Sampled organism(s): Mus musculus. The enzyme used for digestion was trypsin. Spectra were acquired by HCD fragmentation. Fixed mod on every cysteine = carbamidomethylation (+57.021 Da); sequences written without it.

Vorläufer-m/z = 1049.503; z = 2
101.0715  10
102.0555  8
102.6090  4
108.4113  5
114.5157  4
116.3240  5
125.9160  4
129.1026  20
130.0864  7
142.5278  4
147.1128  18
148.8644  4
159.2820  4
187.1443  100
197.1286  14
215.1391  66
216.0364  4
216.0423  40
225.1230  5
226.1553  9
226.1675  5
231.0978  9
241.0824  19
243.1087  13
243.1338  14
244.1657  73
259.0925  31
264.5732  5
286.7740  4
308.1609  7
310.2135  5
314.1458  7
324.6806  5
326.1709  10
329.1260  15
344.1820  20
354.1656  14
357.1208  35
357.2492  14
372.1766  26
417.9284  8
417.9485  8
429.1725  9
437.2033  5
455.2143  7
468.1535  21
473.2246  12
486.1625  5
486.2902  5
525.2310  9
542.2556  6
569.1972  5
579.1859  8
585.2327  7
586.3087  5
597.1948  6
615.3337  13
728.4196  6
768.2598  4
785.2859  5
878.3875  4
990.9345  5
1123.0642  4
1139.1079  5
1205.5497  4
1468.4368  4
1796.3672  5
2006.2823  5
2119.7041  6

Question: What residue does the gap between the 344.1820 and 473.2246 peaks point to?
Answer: The difference is 129.0426, which corresponds to glutamate (E), residue mass 129.0426.

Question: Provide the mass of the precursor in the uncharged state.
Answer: Neutral mass = 2 × (m/z − 1.00728) = 2096.991 Da.

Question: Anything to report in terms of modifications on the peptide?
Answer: Yes. Modification(s): phosphorylation on Y6.

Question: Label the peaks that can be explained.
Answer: 101.0715 = immonium Q, 102.0555 = immonium E, 129.1026 = y1-H2O, 130.0864 = y1-NH3, 147.1128 = y1, 187.1443 = a2, 197.1286 = b2-H2O, 215.1391 = b2, 216.0423 = immonium Y(ph), 225.1230 = internal-LE-H2O, 226.1553 = y2-H2O, 231.0978 = internal-EE-CO, 241.0824 = internal-EE-H2O, 243.1087 = internal-NQ, 243.1338 = internal-LE, 244.1657 = y2, 259.0925 = internal-EE, 314.1458 = internal-ANQ, 326.1709 = b3-H2O, 329.1260 = internal-LY[Phospho]-CO, 344.1820 = b3, 354.1656 = internal-LEE-H2O, 357.1208 = internal-LY[Phospho], 357.2492 = y3, 372.1766 = internal-LEE, 429.1725 = internal-DANQ, 455.2143 = b4-H2O, 468.1535 = internal-ELY[Phospho]-H2O, 473.2246 = b4, 486.1625 = internal-ELY[Phospho], 486.2902 = y4, 585.2327 = internal-LY[Phospho]LD, 586.3087 = b5, 615.3337 = y5, 728.4196 = y6

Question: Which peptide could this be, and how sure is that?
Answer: TLEELY[Phospho]LDANQIEELPK
How sure: secure, 99%

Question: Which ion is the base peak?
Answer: The peak at m/z 187.1443 is a2: the first 2 residues (TL), charge 1+, minus CO.

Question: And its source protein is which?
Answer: Erbin (Erbin, Q80TH2), residues 47 to 63; the same sequence is also encoded elsewhere (other genes: 1).

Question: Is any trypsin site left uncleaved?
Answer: Missed cleavages: none.